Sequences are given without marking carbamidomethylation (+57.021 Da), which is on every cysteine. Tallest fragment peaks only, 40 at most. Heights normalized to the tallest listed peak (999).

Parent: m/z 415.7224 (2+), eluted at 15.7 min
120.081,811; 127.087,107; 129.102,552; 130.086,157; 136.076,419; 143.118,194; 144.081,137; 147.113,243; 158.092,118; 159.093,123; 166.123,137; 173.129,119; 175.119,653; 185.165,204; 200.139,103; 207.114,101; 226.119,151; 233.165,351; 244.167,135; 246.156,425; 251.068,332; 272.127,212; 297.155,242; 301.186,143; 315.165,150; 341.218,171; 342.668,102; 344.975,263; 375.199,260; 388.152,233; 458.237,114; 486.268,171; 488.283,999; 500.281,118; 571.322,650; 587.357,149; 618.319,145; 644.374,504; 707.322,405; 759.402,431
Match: AN[Deamidated]GVLEAR
Estimated probability: 0.99
Molecular formula: C34H59N11O13; Calculated monoisotopic mass: 829.4294 Da; Error: +1.0 ppm; Intensity explained: 34%; Backbone bonds with an ion: 7 of 7; Protein: Choline transporter-like protein 2 (SLC44A2, Q8IWA5); Protein positions: 211-218; Order not shown by the fragments: none
Peak assignments: 175.12 = y(1) +R, 246.16 = y(2) +A, 375.20 = y(3) +E, 488.28 = y(4) +L, 587.36 = y(5) +V, 644.37 = y(6) +G, 759.40 = y(7) +N[Deamidated], 158.09 = y(1)-NH3, 272.13 = int N[Deamidated]GV

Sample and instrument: The sample derives from Homo sapiens. Experimental condition: material: laser-microdissected glomeruli (FFPE kidney biopsy). Enzyme used for proteolysis: trypsin.